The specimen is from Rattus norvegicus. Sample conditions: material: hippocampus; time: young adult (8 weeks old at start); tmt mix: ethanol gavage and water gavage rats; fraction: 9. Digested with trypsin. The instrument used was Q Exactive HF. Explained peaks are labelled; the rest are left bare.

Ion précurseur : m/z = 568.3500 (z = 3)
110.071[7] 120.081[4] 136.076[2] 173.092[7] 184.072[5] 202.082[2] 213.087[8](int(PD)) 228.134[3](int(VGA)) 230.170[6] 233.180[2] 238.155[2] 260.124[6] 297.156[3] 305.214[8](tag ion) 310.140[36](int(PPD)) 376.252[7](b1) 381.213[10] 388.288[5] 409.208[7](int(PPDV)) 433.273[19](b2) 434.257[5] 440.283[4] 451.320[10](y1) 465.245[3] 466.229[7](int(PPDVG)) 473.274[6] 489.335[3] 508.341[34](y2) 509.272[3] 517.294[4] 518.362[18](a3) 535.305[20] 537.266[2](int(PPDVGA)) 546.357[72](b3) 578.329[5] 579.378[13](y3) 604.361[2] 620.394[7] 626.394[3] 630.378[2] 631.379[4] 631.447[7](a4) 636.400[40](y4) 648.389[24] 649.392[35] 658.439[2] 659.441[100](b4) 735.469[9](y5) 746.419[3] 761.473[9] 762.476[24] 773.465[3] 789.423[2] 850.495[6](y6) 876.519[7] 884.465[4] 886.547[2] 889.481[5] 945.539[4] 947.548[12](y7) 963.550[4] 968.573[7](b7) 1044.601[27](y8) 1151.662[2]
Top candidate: [+304.2071]-AGILPPDVGAGK[+304.2071] (0.99)
PTMs: a TMTpro tag on the N-terminus and a TMTpro tag on K12
Mass error: +0.4 ppm
Share of listed intensity explained: 63%
Precursor neutral mass: 1702.028 Da
Order not shown by the fragments: none